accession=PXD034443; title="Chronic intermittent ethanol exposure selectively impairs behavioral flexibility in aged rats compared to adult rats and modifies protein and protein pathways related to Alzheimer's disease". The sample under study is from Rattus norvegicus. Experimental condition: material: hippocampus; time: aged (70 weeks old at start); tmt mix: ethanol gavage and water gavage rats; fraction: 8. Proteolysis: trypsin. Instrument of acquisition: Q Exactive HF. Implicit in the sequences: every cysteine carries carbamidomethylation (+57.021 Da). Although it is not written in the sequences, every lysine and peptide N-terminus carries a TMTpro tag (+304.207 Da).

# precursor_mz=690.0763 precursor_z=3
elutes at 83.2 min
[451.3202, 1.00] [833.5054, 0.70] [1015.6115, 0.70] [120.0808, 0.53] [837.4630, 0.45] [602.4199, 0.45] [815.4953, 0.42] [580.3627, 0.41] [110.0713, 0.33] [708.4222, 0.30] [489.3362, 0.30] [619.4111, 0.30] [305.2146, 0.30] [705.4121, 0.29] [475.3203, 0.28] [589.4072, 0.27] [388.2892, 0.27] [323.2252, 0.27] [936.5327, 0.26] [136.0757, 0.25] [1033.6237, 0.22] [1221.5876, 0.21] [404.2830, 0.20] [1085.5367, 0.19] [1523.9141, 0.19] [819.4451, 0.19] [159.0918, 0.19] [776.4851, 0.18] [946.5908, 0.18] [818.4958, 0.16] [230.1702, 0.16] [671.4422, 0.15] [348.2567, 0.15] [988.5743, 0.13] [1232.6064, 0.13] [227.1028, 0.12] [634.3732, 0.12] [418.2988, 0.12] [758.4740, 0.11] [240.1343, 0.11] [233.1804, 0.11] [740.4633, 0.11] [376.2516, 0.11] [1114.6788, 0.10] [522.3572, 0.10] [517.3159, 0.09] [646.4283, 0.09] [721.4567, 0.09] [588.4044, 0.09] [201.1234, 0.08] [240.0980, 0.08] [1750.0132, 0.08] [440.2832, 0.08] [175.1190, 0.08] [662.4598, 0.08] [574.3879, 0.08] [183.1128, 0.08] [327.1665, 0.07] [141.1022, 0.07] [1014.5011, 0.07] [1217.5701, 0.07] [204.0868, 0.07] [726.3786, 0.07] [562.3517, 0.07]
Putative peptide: ALISSGLSVVEQEK
Probability correct: 99%
Modifications: only the fixed ones
Chemical formula: C79[13C]14H160N18[15N]4O29
Theoretical neutral mass: 2067.2073 Da
Precursor mass error: -0.1 ppm
Explained intensity: 51%
Cleavages seen: 12 of 13
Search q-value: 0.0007
From protein: Gamma-enolase (Eno2, P07323)
Protein positions: 76-89
Protein's organism: Rattus norvegicus
Observed mass: 2067.207 Da
Peptide ends: one end was not made by the enzyme
Residues the ladder does not order: none
Annotated peaks: internal-IS-H2O at 183.1128; internal-IS at 201.1234; intact tag at 305.2146; a1+ at 348.2567; b1+ at 376.2516; y1+ at 451.3202; b2+ at 489.3362; y2-H2O+ at 562.3517; y2+ at 580.3627; b3+ at 602.4199; b4-H2O+ at 671.4422; y3+ at 708.4222; b5-H2O+ at 758.4740; b5+ at 776.4851; b6-H2O+ at 815.4953; b6+ at 833.5054; y4+ at 837.4630; y5+ at 936.5327; b7+ at 946.5908; b8-H2O+ at 1015.6115; b8+ at 1033.6237; b9-H2O+ at 1114.6788